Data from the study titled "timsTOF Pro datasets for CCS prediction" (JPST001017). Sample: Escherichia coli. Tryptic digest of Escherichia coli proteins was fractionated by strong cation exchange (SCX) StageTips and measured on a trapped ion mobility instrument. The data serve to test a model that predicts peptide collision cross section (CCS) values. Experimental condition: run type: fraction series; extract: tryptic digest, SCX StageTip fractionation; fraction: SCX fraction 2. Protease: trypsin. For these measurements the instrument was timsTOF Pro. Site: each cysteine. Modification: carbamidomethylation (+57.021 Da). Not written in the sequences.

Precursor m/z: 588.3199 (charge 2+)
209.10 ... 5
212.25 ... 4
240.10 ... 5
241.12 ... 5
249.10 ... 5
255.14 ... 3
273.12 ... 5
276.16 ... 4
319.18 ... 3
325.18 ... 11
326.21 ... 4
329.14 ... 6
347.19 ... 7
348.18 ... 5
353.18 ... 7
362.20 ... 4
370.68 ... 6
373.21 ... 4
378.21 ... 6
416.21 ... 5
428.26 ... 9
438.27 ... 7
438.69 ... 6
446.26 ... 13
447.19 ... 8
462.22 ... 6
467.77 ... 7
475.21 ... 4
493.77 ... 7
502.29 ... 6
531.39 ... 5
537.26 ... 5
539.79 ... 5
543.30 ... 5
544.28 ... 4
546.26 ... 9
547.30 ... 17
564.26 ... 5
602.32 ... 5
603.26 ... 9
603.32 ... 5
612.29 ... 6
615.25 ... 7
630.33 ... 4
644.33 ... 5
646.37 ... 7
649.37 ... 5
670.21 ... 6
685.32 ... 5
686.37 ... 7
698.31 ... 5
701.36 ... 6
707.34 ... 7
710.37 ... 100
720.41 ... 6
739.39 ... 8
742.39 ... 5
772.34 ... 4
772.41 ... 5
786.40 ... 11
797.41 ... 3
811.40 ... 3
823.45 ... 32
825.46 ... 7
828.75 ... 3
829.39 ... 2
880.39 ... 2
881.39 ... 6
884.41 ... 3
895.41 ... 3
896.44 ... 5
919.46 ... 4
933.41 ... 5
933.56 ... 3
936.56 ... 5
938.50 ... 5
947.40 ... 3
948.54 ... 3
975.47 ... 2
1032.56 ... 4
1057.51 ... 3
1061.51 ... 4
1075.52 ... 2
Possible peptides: {"(pyro)-QQLLYTVAEK": 0.99}
Chemical formula: C54H86N12O17
Mass error: +1.6 ppm
Intensity explained: 37%
Backbone bonds with an ion: 7 of 9
Protein: D-mannonate oxidoreductase (uxuB, P39160)
Location: 75-84
Precursor neutral mass: 1174.625 Da
Assignments:
276.16  y2
347.19  y3
446.26  y4
547.30  y5
710.37  y6
823.45  y7
240.10  b2
353.18  b3
428.26  y4-H2O
612.29  b5-NH3
325.18  a3